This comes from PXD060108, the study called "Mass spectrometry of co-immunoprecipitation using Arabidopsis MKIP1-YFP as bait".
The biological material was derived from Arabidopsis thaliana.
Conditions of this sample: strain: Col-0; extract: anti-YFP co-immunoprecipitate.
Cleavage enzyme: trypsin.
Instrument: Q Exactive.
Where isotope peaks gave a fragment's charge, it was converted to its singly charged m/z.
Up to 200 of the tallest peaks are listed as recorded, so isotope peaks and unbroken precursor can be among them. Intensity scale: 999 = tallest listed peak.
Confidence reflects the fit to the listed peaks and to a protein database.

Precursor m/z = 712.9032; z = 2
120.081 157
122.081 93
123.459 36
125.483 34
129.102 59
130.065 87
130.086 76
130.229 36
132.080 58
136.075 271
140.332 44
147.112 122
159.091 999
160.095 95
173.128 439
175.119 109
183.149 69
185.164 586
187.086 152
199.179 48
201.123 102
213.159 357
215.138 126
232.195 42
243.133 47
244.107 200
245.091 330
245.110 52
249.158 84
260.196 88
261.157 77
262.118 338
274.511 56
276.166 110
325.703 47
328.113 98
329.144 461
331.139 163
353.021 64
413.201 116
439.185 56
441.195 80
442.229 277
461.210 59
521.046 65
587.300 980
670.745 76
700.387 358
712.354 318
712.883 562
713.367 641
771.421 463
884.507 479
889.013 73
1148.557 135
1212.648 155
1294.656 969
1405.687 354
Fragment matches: 147.112 -> y1; 260.196 -> y2; 587.300 -> y5; 700.387 -> y6; 771.421 -> y7; 884.507 -> y8; 1212.648 -> y11; 213.159 -> b2; 442.229 -> b4; 129.102 -> y1-H2O; 130.086 -> y1-NH3; 185.164 -> a2; 328.113 -> internal PDD; 329.144 -> internal VND; 441.195 -> internal LPDD
Possible sequences:
  LVNDVLALPDDLK	99%
Modified residues: none; Elemental formula: C64H109N15O21; Calculated mass: 1423.7922 Da; Intensity explained: 37%; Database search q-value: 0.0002; Precursor neutral mass: 1423.792 Da